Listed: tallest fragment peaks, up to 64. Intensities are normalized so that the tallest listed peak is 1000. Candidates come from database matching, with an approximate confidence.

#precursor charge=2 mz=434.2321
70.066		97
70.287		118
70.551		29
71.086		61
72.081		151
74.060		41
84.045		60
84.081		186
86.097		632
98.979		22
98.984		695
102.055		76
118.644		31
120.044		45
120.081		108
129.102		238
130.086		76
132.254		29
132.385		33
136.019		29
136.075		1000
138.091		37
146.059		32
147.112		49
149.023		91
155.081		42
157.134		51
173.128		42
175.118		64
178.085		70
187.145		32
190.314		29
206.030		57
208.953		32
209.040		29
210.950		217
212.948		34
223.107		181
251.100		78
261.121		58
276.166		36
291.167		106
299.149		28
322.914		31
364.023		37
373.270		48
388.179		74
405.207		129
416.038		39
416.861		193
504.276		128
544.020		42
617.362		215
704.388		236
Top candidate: YSLVNSGK
Match confidence: 99%
PTMs: none | Chemical formula: C38H62N10O13 | Calculated monoisotopic mass: 866.4498 Da | Precursor mass error: -0.2 ppm | Matched intensity: 55% | Backbone bonds with an ion: 6 of 7 | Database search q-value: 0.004 | Precursor neutral mass: 866.450 Da | Cleavage: one end was not made by the enzyme | Order taken from the database: S6-G7
Ion assignments:
  72.081 Imm-V
  84.081 Imm-K-NH3
  86.097 Imm-L/I
  129.102 y1-H2O+
  130.086 y1-NH3+
  136.075 Imm-Y
  147.112 y1+
  223.107 a2+
  251.100 b2+
  291.167 y3+
  388.179 y4-NH3+
  405.207 y4+
  504.276 y5+
  617.362 y6+
  704.388 y7+

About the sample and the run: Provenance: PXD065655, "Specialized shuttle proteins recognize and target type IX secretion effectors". The biological source of the sample is Flavobacterium johnsoniae. The sample: strain: CJ1827 (streptomycin-resistant derivative of ATCC 17061); material: cell lysate; medium: Casitone Yeast Extract (CYE); extract: anti-GFP co-immunoprecipitation after DSSO cross-linking. Enzyme: trypsin. Mass spectrometer used: Q Exactive Plus. The software merged each recognised isotope cluster into one peak at charge 1.